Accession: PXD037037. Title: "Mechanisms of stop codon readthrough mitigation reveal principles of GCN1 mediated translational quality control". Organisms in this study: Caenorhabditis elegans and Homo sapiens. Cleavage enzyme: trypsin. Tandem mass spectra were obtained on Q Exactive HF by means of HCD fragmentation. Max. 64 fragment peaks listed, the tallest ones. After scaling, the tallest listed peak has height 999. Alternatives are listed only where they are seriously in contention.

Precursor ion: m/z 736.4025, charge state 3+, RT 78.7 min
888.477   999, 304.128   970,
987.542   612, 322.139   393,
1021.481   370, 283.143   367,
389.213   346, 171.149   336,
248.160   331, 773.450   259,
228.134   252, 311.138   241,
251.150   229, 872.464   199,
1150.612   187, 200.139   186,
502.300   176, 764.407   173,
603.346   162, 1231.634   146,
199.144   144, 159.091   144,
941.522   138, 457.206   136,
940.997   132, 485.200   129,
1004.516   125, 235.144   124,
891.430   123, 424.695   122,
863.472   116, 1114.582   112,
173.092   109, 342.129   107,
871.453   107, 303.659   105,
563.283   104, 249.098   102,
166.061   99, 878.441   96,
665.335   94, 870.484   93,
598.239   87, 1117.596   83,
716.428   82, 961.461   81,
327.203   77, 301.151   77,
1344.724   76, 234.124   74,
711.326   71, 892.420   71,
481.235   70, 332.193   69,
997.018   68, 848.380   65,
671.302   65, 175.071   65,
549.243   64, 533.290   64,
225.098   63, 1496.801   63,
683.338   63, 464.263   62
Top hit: VVQHSNVVINLIGRDWETK
P(correct): 0.99
Other candidates: n/a
PTMs: none
Cleavages seen: 12 of 18
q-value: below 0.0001
Observed mass: 2206.186 Da
Ions assigned: 248.160 y2 | 563.283 y4 | 891.430 y7 | 1004.516 y8 | 1117.596 y9 | 1231.634 y10 | 1344.724 y11 | 872.464 y15++ | 940.997 y16++ | 199.144 b2 | 327.203 b3 | 464.263 b4 | 665.335 b6 | 764.407 b7 | 863.472 b8 | 533.290 b5-H2O | 171.149 a2 | 301.151 int(SNV) | 159.091 imm. W